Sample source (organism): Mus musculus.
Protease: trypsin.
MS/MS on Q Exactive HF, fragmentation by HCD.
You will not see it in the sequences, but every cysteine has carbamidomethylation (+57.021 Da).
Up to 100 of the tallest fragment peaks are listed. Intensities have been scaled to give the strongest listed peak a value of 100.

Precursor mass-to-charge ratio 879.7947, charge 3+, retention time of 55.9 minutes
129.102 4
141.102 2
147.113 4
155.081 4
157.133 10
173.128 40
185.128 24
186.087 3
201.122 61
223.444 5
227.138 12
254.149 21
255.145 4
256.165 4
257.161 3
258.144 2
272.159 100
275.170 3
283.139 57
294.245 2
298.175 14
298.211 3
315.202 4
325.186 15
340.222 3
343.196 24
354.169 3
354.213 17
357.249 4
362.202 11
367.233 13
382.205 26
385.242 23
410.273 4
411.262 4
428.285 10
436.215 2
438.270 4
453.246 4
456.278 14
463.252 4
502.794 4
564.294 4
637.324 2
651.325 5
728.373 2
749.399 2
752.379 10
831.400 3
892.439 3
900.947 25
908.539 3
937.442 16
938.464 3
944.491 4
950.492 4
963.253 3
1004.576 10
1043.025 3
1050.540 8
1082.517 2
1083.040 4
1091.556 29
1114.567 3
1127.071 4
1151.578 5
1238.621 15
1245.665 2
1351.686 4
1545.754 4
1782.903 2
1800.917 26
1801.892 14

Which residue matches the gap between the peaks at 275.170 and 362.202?
The spacing comes out at 87.032. That corresponds to serine (S), residue mass 87.032.

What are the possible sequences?
SLALAPGQVPTGGHLSTLGQTSTTSQK
Match probability: 0.99
Alternatives: none in contention

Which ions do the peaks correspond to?
129.102 y1-H2O, 147.113 y1, 155.081 PG internal, 157.133 LA-CO internal, 173.128 a2, 185.128 LA internal, 186.087 GQ internal, 201.122 b2, 254.149 b3-H2O, 256.165 ALA internal, 257.161 y2-H2O, 258.144 y2-NH3, 272.159 b3, 275.170 y2, 283.139 PGQ internal, 298.175 VPT internal, 298.211 LAL internal, 325.186 QVP internal, 357.249 a4, 362.202 y3, 367.233 b4-H2O, 382.205 PGQV internal, 385.242 b4, 428.285 a5, 438.270 b5-H2O, 456.278 b5, 463.252 y4, 564.294 y5, 651.325 y6, 752.379 y7, 892.439 y18-NH3++, 900.947 y18++, 937.442 y9, 950.492 y19++, 1043.025 y21++, 1050.540 y10, 1083.040 y22-NH3++, 1091.556 y22++, 1127.071 y23++, 1151.578 y11, 1238.621 y12, 1351.686 y13, 1782.903 y18-H2O, 1800.917 y18